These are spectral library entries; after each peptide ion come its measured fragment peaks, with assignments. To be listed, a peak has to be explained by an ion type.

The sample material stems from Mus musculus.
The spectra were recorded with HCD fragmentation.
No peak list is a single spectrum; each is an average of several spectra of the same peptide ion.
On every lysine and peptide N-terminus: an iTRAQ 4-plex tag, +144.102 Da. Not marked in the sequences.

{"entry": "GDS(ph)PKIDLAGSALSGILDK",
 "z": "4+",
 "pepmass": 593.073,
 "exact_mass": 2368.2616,
 "peaks": {"143.12": [10, "int. GI-CO"], "145.06": [3, "int. GS"], "145.11": [10, "whole tag"], "171.11": [3, "int. GI"], "183.11": [3, "int. LS-H2O"], "201.12": [5, "int. LS"], "240.13": [3, "int. LSG-H2O"], "258.15": [5, "int. LSG"], "260.17": [4, "y3++"], "291.22": [100, "y1"], "317.16": [10, "b2"], "386.18": [46, "b3-H3PO4"], "406.24": [54, "y2"], "427.21": [5, "b5++"], "434.76": [3, "b6-H3PO4++"], "483.75": [7, "b6++"], "492.28": [19, "b7-H3PO4++"], "519.33": [74, "y3"], "541.27": [32, "b7++"], "548.82": [8, "b8-H3PO4++"], "584.34": [10, "b9-H3PO4++"], "597.81": [28, "b8++"], "598.30": [11, "b8++ 13C"], "612.85": [11, "b10-H3PO4++"], "632.41": [8, "y4"], "633.32": [21, "b9++"], "656.36": [11, "b11-H3PO4++"], "661.84": [17, "b10++"], "689.43": [16, "y5"], "691.88": [13, "b12-H3PO4++"], "696.35": [57, "b11-H2O++"], "705.35": [7, "b11++"], "731.87": [30, "b12-H2O++"], "740.87": [4, "b12++"], "776.47": [21, "y6"], "782.50": [3, "int. PKIDLA"], "820.45": [3, "b15-H3PO4++"]}}
Posterior probability: 0.99

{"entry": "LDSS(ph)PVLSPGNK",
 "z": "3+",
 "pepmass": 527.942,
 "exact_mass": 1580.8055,
 "peaks": {"145.11": [2, "whole tag"], "155.08": [2, "int. PG"], "157.10": [3, "int. SP-CO"], "173.13": [3, "int. LS-CO"], "185.09": [3, "int. SP"], "201.12": [8, "int. LS"], "271.66": [3, "y4-NH3++"], "280.17": [100, "y4++"], "291.21": [5, "y1"], "314.68": [2, "y5-H2O++"], "315.17": [2, "y5-NH3++"], "323.69": [33, "y5++"], "371.22": [12, "y6-H2O++"], "373.22": [7, "b2"], "405.26": [9, "y2"], "445.25": [2, "y3-NH3"], "462.28": [28, "y3"], "469.28": [2, "y8-H2O++"], "521.94": [9, "precursor-H2O+++"], "542.30": [2, "y4-NH3"], "559.33": [85, "y4"], "626.33": [6, "b5-H3PO4"], "628.35": [2, "y5-H2O"], "629.34": [2, "y5-NH3"], "646.36": [48, "y5"], "725.39": [14, "b6-H3PO4"], "741.44": [5, "y6-H2O"], "759.45": [17, "y6"], "795.38": [10, "a6"], "823.37": [50, "b6"], "838.48": [3, "b7-H3PO4"], "936.45": [22, "b7"], "1005.48": [11, "b8-H2O"], "1023.49": [4, "b8"]}}
Posterior probability: 0.85
Alternative assignments: LDS(ph)SPVLSPGNK (0.15)

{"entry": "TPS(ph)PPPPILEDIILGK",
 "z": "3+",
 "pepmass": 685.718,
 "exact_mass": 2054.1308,
 "peaks": {"102.06": [5, "immonium E"], "145.11": [8, "whole tag"], "183.15": [6, "int. PI-CO"], "211.14": [4, "int. PI"], "215.14": [6, "int. LE-CO"], "227.07": [2, "int. ED-H2O"], "243.13": [10, "int. LE"], "245.08": [4, "int. ED"], "246.16": [4, "b1"], "291.22": [26, "y1"], "340.15": [3, "int. LED-H2O"], "348.24": [100, "y2"], "358.16": [23, "int. LED"], "405.25": [4, "int. PPPI"], "412.23": [14, "b3-H3PO4"], "461.32": [52, "y3"], "471.24": [3, "int. ILED"], "502.30": [9, "int. PPPPI"], "509.28": [13, "b4-H3PO4"], "568.30": [6, "int. PILED"], "574.40": [29, "y4"], "606.34": [5, "b5-H3PO4"], "615.38": [3, "int. PPPPIL"], "665.34": [7, "int. PPILED"], "704.31": [12, "b5"], "802.51": [4, "y6"], "913.52": [15, "b8-H3PO4"], "1011.50": [28, "b8"], "1270.67": [5, "b11-H3PO4"]}}
Posterior probability: 0.98